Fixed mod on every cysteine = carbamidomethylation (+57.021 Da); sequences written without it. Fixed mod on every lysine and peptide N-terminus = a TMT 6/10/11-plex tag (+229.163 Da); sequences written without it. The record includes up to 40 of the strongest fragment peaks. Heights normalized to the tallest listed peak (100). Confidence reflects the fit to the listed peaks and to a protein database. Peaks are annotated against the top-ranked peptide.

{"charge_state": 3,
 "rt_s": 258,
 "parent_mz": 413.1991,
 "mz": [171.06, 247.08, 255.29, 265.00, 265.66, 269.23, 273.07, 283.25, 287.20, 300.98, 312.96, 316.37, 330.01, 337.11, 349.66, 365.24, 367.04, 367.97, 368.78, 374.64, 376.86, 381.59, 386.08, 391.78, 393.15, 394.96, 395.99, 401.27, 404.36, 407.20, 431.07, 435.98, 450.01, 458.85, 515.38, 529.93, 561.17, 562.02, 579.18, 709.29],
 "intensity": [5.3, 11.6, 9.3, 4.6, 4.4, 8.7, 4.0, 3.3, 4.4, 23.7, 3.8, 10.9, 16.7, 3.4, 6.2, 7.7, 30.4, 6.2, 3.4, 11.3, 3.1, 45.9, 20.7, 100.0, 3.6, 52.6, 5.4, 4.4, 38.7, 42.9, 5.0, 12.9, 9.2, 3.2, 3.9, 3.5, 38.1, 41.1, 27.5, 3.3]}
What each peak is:
  394.96 b(4)++
  407.20 p-H2O+++
  367.04 b(1)+
  579.18 y(4)+
  386.08 b(4)-H2O++ or b(4)-NH3++
  330.01 b(3)++
  435.98 y(6)++
  450.01 y(3)+
  367.97 b(1)+ iso1
  265.66 b(2)++
  458.85 b(5)++
Match: HYEEQM[Oxidation]R
Confidence in the match: 0.90
Mods: oxidation on M6
Cleavages seen: 5 of 6
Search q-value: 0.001
Residues whose order the peaks leave open: M6-R7

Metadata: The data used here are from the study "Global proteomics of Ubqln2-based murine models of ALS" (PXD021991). Species listed for the study: Homo sapiens and Mus musculus. Recorded for this sample: material: hippocampus; tmt channels: Ubqln2 knockout and wild type littermates mixed; method: TMT10-plex SPS-MS3, Orbitrap Fusion; fraction: 6. The protein sample was treated with trypsin for digestion. MS/MS fragmentation: CID. Fragments were measured at unit resolution, so match them within 0.5 m/z.